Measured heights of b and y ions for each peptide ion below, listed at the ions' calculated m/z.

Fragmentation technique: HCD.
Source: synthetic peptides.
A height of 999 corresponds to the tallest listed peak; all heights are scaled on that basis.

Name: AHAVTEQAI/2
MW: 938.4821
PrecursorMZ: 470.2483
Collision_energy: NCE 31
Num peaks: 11
132.102 999 y1
203.139 523 y2
209.103 534 b2
280.140 909 b3
305.153 121 b6^2
369.182 93 b7^2
379.209 616 b4
480.257 382 b5
609.299 752 b6
737.358 712 b7
808.395 293 b8

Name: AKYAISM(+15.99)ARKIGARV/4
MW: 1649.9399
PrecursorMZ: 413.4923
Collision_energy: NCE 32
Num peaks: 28
118.086 10 y1
200.139 175 b2
258.169 13 y5^2
274.187 9 y2
317.682 5 b6^2
322.216 7 y6^2
339.871 7 y9^3
345.224 14 y3
363.203 137 b3
368.882 65 y10^3
391.199 151 b7^2
400.267 29 y7^2
402.246 284 y4
406.576 51 y11^3
430.255 62 y12^3
434.240 171 b4
435.785 220 y8^2
484.610 69 y13^3
509.303 161 y9^2
515.330 88 y5
527.308 28 y14^3
547.324 23 b5
552.819 999 y10^2
609.361 648 y11^2
634.356 9 b6
643.425 44 y6
644.880 522 y12^2
726.411 32 y13^2

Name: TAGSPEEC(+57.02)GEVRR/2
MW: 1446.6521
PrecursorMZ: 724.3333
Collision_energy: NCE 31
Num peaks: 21
173.092 402 b2
175.119 680 y1
230.114 220 b3
317.146 303 b4
331.220 58 y2
388.695 186 y6^2
430.288 347 y3
453.217 368 y7^2
543.241 68 b6
566.264 999 y9^2
609.780 319 y10^2
616.353 92 y5
638.291 789 y11^2
672.284 84 b7
673.810 314 y12^2
776.383 271 y6
905.426 177 y7
1018.378 99 b10
1131.521 302 y9
1273.548 370 b12
1275.575 62 y11

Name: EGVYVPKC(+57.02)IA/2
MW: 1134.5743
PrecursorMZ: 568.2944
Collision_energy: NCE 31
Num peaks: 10
187.071 309 b2
286.140 209 b3
363.170 135 y3
449.203 104 b4
491.265 80 y4
548.271 31 b5
588.317 999 y5
687.386 189 y6
850.449 97 y7
933.450 90 b8

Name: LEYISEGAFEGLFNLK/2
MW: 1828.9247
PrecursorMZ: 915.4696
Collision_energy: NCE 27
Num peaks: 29
147.113 37 y1
243.134 552 b2
260.197 36 y2
374.240 112 y3
406.197 704 b3
519.281 75 b4
521.308 153 y4
606.313 37 b5
634.392 33 y5
656.333 18 y12^2
691.414 217 y6
712.875 13 y13^2
735.356 19 b6
792.377 14 b7
794.406 42 y14^2
820.456 145 y7
863.415 30 b8
967.525 290 y8
1010.483 15 b9
1038.562 129 y9
1095.583 550 y10
1196.547 19 b11
1224.626 280 y11
1311.658 999 y12
1424.742 207 y13
1570.742 12 b14
1587.805 113 y14
1683.826 6 b15
1716.848 6 y15

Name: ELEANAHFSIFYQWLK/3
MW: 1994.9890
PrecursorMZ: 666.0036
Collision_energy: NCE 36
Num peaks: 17
147.113 999 y1
243.134 323 b2
260.197 611 y2
372.177 59 b3
446.276 833 y3
574.335 345 y4
628.294 96 b6
684.859 220 y10^2
720.377 101 y11^2
737.398 784 y5
812.917 62 y13^2
877.438 179 y14^2
884.466 653 y6
997.551 195 y7
999.453 203 b9
1084.583 523 y8
1231.651 372 y9

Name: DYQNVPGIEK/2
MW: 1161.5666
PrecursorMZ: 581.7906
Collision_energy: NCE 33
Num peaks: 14
147.113 41 y1
272.160 22 y5^2
276.155 82 y2
279.098 135 b2
389.239 24 y3
407.156 74 b3
442.745 25 y8^2
446.261 59 y4
521.199 81 b4
543.314 999 y5
620.267 61 b5
642.382 152 y6
756.425 270 y7
884.484 130 y8

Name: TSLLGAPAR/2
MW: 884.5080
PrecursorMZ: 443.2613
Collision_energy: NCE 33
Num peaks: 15
175.119 82 y1
189.087 180 b2
207.627 2 y4^2
246.156 5 y2
292.679 21 y6^2
302.171 89 b3
343.209 120 y3
349.221 3 y7^2
414.246 82 y4
415.255 19 b4
471.267 999 y5
472.277 176 b5
584.352 491 y6
697.436 140 y7
784.468 25 y8

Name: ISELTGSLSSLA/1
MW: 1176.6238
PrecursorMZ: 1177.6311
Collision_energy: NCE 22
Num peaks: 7
634.341 324 y7
688.351 277 b7
735.388 267 y8
801.435 599 b8
888.467 625 b9
975.499 409 b10
1088.583 999 b11